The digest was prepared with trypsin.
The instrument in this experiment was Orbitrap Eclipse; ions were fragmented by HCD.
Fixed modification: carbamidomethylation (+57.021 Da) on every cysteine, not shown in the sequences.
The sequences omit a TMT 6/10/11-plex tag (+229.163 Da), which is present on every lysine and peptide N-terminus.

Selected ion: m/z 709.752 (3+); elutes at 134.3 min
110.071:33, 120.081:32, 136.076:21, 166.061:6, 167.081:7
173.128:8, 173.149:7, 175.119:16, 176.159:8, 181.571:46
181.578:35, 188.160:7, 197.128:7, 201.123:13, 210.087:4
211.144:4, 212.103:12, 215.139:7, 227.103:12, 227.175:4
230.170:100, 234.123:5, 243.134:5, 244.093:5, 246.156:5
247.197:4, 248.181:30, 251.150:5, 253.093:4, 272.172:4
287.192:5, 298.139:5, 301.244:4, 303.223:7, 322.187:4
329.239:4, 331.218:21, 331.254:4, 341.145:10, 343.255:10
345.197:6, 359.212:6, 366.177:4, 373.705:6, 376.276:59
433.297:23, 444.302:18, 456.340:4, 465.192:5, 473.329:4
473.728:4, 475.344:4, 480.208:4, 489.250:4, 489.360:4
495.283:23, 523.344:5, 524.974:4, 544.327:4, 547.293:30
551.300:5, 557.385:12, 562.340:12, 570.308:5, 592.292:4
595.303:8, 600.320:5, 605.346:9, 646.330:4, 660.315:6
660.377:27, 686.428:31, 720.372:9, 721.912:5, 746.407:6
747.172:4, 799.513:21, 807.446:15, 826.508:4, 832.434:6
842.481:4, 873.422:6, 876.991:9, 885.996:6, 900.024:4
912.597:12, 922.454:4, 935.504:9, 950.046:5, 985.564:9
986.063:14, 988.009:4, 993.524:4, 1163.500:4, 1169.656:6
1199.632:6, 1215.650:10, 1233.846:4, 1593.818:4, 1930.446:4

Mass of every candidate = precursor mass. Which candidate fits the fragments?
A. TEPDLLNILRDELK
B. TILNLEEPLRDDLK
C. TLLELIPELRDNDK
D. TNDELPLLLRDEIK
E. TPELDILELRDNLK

TLLELIPELRDNDK, listed as C. Matched fragment ions of the b and y series: 3 for A, 6 for B, 13 for C, 3 for D and 3 for E.

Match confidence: firm
Peaks accounted for:
- tag ion, 230.170
- y2++, 246.156
- a1, 303.223
- b1, 331.218
- y1, 376.276
- b2, 444.302
- y6++, 495.283
- b3, 557.385
- y3, 605.346
- b4, 686.428
- y4, 720.372
- b5, 799.513
- y12++, 842.481
- b6, 912.597
- y8, 1215.650